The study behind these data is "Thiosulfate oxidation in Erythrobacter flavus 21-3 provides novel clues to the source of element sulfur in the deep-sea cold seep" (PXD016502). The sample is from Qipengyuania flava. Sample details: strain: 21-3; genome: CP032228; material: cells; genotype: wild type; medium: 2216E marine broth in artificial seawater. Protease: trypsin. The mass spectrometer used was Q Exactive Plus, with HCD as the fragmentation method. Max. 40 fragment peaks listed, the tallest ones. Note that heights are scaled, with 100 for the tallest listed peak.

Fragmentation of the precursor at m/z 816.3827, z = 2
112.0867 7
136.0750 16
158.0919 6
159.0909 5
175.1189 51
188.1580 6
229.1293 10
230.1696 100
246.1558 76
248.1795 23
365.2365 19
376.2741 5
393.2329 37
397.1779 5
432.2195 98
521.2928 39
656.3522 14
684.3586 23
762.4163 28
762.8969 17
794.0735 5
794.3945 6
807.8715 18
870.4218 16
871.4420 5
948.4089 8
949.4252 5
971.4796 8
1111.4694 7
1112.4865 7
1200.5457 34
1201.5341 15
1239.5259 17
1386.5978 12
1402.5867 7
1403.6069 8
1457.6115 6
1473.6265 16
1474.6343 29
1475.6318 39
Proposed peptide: (+229.16)-YQYWTNDGEAR
Est. probability: 99%
Modifications: a TMT 6/10/11-plex tag on the N-terminus
Monoisotopic mass: 1630.7579 Da
Explained intensity: 73%
Cleavages seen: 8 of 10
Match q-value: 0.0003
Protein's organism: Qipengyuania flava
Observed mass: 1630.751 Da
Fragment annotation: 175.1189: y1; 246.1558: y2; 432.2195: y4; 948.4089: y8; 1111.4694: y9; 1239.5259: y10; 393.2329: b1; 521.2928: b2; 684.3586: b3; 870.4218: b4; 971.4796: b5; 1200.5457: b7; 1386.5978: b9; 158.0919: y1-NH3; 229.1293: y2-NH3; 365.2365: a1; 656.3522: a3; 807.8715: precursor-NH3++; 112.0867: immonium R-NH3; 136.0750: immonium Y; 159.0909: immonium W; 230.1696: whole tag